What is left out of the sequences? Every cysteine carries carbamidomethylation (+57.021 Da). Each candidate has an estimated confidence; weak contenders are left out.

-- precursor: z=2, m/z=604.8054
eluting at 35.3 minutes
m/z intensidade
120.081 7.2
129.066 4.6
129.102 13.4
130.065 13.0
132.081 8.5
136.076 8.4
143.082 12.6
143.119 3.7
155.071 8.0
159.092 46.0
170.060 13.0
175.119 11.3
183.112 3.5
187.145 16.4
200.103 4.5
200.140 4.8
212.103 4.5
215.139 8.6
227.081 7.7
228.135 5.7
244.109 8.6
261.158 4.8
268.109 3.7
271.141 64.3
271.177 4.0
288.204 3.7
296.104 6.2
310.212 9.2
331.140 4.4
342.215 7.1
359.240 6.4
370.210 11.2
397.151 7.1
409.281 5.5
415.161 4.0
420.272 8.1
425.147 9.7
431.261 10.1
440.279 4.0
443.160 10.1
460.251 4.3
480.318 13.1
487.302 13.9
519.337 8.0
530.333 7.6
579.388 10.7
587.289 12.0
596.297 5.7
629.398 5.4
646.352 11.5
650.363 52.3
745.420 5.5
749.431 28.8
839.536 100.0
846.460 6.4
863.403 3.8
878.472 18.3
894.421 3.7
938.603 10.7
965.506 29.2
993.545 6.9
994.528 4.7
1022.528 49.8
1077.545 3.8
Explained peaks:
175.119	y1+ +R
288.204	y2+ +L
359.240	y3+ +A
487.302	y4+ +Q
650.363	y5+ +Y
749.431	y6+ +V
878.472	y7+ +E
965.506	y8+ +S
1022.528	y9+ +G
244.109	b2+ +WG
331.140	b3+ +S
271.177	y2-NH3+
342.215	y3-NH3+
596.297	p-NH3++
136.076	imm. Y
159.092	imm. W
Call: WGSEVYQALR (firm)
Mods: none
Calculated mass: 1207.5986 Da
Matched intensity: 37%
Backbone bonds with an ion: 9 of 9
Order taken from the database: none

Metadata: Protease: trypsin. Which instrument and fragmentation? LTQ Orbitrap Elite and HCD.